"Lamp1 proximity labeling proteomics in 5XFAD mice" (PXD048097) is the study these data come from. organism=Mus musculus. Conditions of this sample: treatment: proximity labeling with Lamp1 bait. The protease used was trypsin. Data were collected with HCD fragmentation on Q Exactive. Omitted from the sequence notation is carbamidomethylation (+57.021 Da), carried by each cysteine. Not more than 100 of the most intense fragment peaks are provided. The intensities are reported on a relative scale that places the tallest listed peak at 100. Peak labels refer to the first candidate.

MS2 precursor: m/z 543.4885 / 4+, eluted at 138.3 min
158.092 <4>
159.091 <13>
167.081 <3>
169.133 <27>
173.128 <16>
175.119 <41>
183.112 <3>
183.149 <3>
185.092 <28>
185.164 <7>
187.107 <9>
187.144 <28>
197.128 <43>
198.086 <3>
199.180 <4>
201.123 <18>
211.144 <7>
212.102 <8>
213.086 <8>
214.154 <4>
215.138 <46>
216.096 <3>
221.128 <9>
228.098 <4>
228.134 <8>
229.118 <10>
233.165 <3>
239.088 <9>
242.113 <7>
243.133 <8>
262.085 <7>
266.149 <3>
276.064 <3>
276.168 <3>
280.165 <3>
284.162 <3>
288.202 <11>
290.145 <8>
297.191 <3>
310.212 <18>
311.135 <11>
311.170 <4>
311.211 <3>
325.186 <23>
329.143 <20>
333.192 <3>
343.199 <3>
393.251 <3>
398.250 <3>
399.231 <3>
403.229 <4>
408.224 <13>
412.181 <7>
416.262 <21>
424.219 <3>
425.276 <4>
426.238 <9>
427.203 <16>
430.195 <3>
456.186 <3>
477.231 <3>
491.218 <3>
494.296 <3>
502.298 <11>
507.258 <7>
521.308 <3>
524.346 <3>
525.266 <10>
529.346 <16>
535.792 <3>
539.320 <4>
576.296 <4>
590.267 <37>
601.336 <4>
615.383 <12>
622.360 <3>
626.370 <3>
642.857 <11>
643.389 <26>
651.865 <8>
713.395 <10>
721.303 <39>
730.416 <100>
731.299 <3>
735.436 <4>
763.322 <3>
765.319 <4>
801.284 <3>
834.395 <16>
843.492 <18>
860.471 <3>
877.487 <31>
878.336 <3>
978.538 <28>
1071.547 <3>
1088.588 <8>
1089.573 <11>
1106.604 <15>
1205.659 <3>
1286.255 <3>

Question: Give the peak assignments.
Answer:
m/z 175.119: y1+
m/z 721.303: y5+
m/z 590.267: y4+
m/z 185.092: a2+
m/z 427.203: y3+
m/z 834.395: y6+
m/z 213.086: b2+
m/z 290.145: y2+
m/z 158.092: y1-NH3+
m/z 491.218: y7++
m/z 878.336: b7+

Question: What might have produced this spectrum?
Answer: DPDCFKDVVNM[Oxidation]LMYHDR (99%)
Further peaks fit a co-eluting peptide: ITIPVQTFSNLQIR (3+, m/z 543.98): b2+ 215.138, y2+ 288.202, y3+ 416.262, b4+ 425.276, b5+ 524.346, y4+ 529.346, y5+ 643.389, y6+ 730.416, y7+ 877.487, y8+ 978.538, y10+ 1205.659